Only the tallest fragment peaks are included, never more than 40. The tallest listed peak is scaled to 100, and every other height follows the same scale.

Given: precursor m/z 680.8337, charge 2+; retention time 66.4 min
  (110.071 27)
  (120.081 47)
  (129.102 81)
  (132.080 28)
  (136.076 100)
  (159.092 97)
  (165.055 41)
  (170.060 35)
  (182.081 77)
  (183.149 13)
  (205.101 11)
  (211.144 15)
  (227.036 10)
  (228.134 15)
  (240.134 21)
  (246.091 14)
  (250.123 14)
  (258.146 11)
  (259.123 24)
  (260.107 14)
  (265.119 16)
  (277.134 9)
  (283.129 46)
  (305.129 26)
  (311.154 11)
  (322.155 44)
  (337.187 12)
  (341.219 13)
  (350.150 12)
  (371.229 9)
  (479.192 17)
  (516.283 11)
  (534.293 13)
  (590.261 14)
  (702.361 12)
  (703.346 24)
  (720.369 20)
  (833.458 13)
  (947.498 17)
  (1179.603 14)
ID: WYEKLINMTY - 99%
Precursor error: -0.3 ppm | Intensity explained: 58% | Bonds covered: 7 of 9 | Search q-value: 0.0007 | Neutral mass: 1359.653 Da | Order not fixed by the main ion series: W1-Y2, K4-L5
Fragment assignments: 136.076 imm(Y), 159.092 imm(W), 182.081 y1, 228.134 internal IN, 240.134 internal EK-H2O, 246.091 internal NM, 258.146 internal EK, 265.119 y2-H2O, 283.129 y2, 322.155 a2, 341.219 internal LIN, 350.150 b2, 371.229 internal EKL, 479.192 b3, 534.293 internal YEKL, 590.261 b4-NH3, 702.361 b5-H2O, 703.346 b5-NH3, 720.369 b5, 833.458 b6, 947.498 b7

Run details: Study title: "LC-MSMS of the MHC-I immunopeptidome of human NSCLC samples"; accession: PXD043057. Species of origin: Homo sapiens. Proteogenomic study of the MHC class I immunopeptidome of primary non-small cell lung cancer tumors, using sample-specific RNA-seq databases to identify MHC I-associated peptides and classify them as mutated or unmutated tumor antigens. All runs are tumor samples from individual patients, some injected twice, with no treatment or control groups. The sample: material: lung tumor tissue; clinical group: non-small cell lung carcinoma; extract: MHC class I immunoprecipitation (W6/32), eluted peptides. Sample preparation did not include digestion with a protease. Which instrument? orbitrap.